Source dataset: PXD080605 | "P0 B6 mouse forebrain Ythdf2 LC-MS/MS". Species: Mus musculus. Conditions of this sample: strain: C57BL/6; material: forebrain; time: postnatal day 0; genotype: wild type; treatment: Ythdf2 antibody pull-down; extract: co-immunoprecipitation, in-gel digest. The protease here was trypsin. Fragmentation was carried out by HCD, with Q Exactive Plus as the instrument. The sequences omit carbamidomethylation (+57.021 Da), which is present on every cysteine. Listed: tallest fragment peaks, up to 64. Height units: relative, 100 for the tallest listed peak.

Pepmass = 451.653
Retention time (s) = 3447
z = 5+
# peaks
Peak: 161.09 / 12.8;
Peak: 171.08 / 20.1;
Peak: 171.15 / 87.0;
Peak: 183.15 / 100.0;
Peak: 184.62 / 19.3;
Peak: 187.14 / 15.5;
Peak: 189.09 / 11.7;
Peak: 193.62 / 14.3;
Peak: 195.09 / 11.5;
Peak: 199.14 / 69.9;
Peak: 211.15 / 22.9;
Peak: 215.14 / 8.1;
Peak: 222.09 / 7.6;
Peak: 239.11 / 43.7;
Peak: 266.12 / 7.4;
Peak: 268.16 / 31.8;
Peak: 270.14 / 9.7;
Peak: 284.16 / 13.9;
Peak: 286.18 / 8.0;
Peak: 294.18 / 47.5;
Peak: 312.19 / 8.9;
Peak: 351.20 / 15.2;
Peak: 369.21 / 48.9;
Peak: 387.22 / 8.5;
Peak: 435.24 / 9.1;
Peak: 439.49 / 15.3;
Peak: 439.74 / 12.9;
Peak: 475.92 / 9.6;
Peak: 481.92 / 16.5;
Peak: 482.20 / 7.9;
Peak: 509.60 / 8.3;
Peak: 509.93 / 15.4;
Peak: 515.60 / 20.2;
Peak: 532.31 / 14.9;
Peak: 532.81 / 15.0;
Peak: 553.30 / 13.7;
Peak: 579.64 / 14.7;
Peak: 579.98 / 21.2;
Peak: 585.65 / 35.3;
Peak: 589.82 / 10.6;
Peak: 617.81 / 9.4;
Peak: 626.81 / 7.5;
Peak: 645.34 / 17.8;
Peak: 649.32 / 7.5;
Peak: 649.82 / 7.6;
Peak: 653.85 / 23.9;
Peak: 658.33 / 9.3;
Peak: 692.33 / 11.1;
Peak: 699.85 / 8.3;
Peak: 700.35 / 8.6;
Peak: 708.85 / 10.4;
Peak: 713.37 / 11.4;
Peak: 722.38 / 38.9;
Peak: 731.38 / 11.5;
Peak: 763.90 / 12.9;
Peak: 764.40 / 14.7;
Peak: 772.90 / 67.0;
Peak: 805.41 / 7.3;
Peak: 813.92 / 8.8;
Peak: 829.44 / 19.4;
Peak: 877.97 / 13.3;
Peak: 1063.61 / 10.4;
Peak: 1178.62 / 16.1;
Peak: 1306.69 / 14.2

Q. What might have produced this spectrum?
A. VVSTLPITHQDWLRGKEFK
Assignment confidence: 0.99

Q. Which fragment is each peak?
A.
int. LP-CO 183.15
a2 171.15
b2 199.14
y12 2+ 772.90
b4-H2O 369.21
y2 294.18
int. TH 239.11
y11 2+ 722.38
y14 3+ 585.65
b3-H2O 268.16
y10 2+ 653.85
int. LP 211.15
y12 3+ 515.60
int. ST-H2O 171.08
y13 2+ 829.44
y10-NH3 2+ 645.34
y11 3+ 481.92
y9 1178.62
int. TL-CO 187.14
y8 2+ M+1 532.81
y8 2+ 532.31
y12-NH3 2+ 764.40
y10 1306.69
y13 3+ 553.30
y14 2+ 877.97
y12-H2O 2+ 763.90
int. ST-CO 161.09
int. ST 189.09
y11-H2O 2+ 713.37
int. PITHQD 692.33
y9 2+ 589.82
y8 1063.61
int. TLP 312.19
b4 387.22
int. TL 215.14
b3 286.18
int. THQD 482.20
int. HQ 266.12

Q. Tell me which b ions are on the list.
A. b2, b3 and b4.

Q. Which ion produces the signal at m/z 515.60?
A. m/z 515.60 is identified as y12 3+, representing the last 12 residues (THQDWLRGKEFK), charge 3+.

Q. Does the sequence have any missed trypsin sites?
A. Count: 2. Location: after R14 and K16.